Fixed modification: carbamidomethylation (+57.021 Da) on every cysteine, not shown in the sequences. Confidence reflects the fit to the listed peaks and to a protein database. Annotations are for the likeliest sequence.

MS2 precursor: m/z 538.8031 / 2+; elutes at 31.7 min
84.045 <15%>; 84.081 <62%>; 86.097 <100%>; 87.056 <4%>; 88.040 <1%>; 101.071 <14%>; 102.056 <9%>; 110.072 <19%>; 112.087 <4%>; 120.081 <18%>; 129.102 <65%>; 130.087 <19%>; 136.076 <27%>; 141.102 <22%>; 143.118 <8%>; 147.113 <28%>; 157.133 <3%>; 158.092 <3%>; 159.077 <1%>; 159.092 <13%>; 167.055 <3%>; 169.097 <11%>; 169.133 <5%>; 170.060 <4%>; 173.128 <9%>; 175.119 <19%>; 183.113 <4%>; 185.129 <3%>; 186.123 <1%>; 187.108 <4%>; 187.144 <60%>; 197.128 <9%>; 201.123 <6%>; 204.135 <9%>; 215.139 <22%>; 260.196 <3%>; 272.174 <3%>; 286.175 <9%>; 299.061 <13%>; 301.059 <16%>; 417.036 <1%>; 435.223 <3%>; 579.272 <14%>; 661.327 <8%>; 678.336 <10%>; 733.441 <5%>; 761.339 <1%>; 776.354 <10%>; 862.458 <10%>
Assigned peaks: 147.113 y1, 204.135 y2, 435.223 y5, 579.272 y7, 678.336 y8, 862.458 y10, 215.139 b2, 286.175 b3, 129.102 y1-H2O, 130.087 y1-NH3, 186.123 y2-H2O, 187.108 y2-NH3, 197.128 b2-H2O, 187.144 a2, 157.133 int. IA-CO, 185.129 int. IA, 84.081 immonium K-NH3, 86.097 immonium L/I
Rank 1: TIALVGSSGSGK
Certainty: 99%
Chemical formula: C45H81N13O17
Calculated monoisotopic mass: 1075.5873 Da
Mass error: +4.0 ppm
Backbone bonds with an ion: 7 of 11

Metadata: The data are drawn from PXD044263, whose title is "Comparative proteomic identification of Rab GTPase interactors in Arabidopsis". Origin (species): Arabidopsis thaliana. Sample conditions: strain: Col-0; material: roots; treatment: naphthyl acetic acid; dose: 5 µM; time: 3 days after treatment (17 days growth); medium: 0.3x Murashige and Skoog, 1% sucrose, liquid; extract: anti-GFP co-immunoprecipitation of crosslinked microsomes. Enzyme: trypsin. Spectra from Q Exactive.